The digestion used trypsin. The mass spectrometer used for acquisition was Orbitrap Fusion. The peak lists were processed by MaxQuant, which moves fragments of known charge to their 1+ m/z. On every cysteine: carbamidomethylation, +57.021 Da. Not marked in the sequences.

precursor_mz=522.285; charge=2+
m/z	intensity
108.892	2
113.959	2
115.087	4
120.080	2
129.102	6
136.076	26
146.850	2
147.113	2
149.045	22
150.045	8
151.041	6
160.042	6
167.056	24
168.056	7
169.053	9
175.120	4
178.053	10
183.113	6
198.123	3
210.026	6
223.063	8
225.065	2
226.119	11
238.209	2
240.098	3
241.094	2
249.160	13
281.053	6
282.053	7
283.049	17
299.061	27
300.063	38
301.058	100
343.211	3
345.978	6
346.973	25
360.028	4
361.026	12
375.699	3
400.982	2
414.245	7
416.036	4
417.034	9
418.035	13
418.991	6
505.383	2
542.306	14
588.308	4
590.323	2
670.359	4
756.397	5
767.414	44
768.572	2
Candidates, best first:
1. LYPQQAAPR (confidence 0.99)
Modified residues: none
Cleavages seen: 6 of 8
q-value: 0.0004
Neutral mass: 1042.555 Da
Stretches of unproven order: L1-Y2, A7-P8
Fragment ions: 136.076 = immonium Y, 175.120 = y1, 249.160 = a2, 343.211 = y3, 375.699 = y7-17^2+, 414.245 = y4, 542.306 = y5, 670.359 = y6, 767.414 = y7